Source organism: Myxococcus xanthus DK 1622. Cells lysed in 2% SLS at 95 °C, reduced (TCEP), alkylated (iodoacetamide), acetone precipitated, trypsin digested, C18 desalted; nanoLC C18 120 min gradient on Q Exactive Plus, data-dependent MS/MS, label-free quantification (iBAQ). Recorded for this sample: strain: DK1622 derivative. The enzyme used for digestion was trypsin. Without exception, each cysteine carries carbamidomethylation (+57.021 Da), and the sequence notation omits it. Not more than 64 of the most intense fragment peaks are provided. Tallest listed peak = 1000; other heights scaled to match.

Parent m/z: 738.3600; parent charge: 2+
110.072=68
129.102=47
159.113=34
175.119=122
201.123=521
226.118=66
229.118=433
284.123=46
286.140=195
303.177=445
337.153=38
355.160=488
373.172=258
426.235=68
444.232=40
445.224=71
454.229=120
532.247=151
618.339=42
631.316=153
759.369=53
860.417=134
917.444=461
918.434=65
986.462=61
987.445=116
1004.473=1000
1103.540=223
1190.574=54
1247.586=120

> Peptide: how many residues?
The peptide is 14 residues long.

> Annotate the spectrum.
- y1, 175.12
- y2, 303.18
- y4, 532.25
- y5, 631.32
- y6, 759.37
- y7, 860.42
- y8, 917.44
- y9, 1004.47
- y10, 1103.54
- y11, 1190.57
- y12, 1247.59
- b2, 229.12
- b3, 286.14
- b4, 373.17
- y9-H2O, 986.46
- y9-NH3, 987.45
- b4-H2O, 355.16
- b5-H2O, 454.23
- a2, 201.12

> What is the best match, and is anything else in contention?
DLGSVSGTQVNDQR
Estimated confidence: confident

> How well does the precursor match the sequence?
That is an error of +2.9 ppm, since the calculated m/z is 738.3579.